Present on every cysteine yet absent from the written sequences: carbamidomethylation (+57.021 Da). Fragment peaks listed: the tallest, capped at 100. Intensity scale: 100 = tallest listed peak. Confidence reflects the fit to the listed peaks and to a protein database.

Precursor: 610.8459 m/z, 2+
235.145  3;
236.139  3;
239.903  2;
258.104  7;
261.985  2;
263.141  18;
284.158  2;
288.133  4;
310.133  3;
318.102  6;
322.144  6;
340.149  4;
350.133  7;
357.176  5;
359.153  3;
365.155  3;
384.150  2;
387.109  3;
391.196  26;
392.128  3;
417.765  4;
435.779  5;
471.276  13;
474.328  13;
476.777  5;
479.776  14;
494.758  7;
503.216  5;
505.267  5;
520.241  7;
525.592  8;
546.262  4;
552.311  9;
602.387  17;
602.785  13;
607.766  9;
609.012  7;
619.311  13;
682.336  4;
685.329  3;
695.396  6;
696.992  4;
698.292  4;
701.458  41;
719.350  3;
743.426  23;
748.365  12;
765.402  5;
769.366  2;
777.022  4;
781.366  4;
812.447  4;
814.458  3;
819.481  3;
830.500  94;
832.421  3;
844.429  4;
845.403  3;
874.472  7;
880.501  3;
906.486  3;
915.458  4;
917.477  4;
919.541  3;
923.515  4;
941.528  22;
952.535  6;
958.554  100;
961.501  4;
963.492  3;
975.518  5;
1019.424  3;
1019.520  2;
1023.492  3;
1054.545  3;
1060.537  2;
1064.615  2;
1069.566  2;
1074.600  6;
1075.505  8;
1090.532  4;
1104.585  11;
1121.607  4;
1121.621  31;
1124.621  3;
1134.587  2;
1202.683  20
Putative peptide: VYQEVQK(+86.04)LK
Reliability: likely, 80%
Lower-ranked matches: VYQEVQKLK(+86.04) - unlikely, 5%
Protein: Small ribosomal subunit protein uS15m (Mrps15, Q9DC71) | Observed mass: 1219.677 Da
Peak assignments, assuming the first: 235.145 (a2); 263.141 (b2); 357.176 (internal QEV); 391.196 (b3); 471.276 (y7-NH3(2+)); 474.328 (y3); 479.776 (y7(2+)); 503.216 (b4-NH3); 520.241 (b4); 552.311 (y8-H2O(2+)); 602.387 (y4); 619.311 (b5); 701.458 (y5); 830.500 (y6); 941.528 (y7-NH3); 958.554 (y7); 961.501 (b7); 1104.585 (y8-NH3); 1121.621 (y8)

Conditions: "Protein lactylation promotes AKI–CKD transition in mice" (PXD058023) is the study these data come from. The biological material was derived from Mus musculus. Sample details: material: kidney. Digested with trypsin. The data come from timsTOF Pro. Fragments with a clear isotope pattern were recalculated as singly charged ions.